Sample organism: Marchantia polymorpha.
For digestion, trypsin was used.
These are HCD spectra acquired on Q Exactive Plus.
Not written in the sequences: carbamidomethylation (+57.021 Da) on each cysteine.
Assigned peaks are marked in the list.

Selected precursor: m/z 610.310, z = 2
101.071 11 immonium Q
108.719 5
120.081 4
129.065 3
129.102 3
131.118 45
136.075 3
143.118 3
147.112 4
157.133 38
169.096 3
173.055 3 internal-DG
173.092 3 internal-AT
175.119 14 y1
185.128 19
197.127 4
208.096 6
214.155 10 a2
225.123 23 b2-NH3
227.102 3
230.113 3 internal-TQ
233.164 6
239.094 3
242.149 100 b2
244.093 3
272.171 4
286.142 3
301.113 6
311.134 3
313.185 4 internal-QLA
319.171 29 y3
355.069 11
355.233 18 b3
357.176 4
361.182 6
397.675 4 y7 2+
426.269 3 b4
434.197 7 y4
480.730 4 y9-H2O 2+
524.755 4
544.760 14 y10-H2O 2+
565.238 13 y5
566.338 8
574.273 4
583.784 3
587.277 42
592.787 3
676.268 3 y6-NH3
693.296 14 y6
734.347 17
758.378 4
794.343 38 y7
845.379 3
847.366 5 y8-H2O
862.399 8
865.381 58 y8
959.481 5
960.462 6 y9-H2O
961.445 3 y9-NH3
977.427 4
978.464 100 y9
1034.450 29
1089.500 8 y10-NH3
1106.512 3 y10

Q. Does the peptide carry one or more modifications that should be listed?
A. No, nothing to report.

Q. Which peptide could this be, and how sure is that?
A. LQLATQMDGSR
ID confidence: very strong
Likely interfering peptide: ALGDQFPEGER (2+), giving 185.128 b2, 357.176 b4, 361.182 y3, 587.277 y5, 734.347 y6, 862.399 y7, 977.427 y8, 1034.450 y9